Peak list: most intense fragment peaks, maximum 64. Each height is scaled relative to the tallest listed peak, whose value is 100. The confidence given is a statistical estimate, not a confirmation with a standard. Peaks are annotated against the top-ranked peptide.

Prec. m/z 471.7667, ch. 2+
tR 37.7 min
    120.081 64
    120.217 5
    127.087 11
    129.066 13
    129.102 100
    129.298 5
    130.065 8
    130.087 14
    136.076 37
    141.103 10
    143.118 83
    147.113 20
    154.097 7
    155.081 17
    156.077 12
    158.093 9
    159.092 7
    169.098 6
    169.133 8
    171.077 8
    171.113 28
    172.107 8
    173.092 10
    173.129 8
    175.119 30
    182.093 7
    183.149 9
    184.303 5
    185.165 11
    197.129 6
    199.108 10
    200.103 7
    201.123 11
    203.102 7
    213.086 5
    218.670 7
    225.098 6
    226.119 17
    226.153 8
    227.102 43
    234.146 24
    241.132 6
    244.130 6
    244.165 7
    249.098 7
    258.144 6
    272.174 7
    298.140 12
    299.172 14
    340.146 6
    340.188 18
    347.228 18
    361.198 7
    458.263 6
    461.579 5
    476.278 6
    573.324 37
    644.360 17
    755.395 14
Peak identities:
- y1-H2O, 129.102
- y1-NH3, 130.087
- a2, 143.118
- y1, 147.113
- b2, 171.113
- y2, 234.146
- internal APE, 298.140
- b3, 299.172
- internal PEL, 340.188
- y3, 347.228
- y4-H2O, 458.263
- y4, 476.278
- y5, 573.324
- y6, 644.360
- y7-NH3, 755.395
Candidate sequences:
#1 GLQAPELSK | 99%
Formula: C41H71N11O14; Calculated monoisotopic mass: 941.5182 Da; Matched intensity: 45%; Cleavages seen: 7 of 8; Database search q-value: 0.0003; Observed mass: 941.519 Da

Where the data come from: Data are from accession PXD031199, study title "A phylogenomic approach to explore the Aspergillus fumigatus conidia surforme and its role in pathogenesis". Recorded for this sample: material: conidial surface peptides (trypsin shaving); medium: potato dextrose agar. The proteins underwent trypsin digestion. Measured on Q Exactive HF.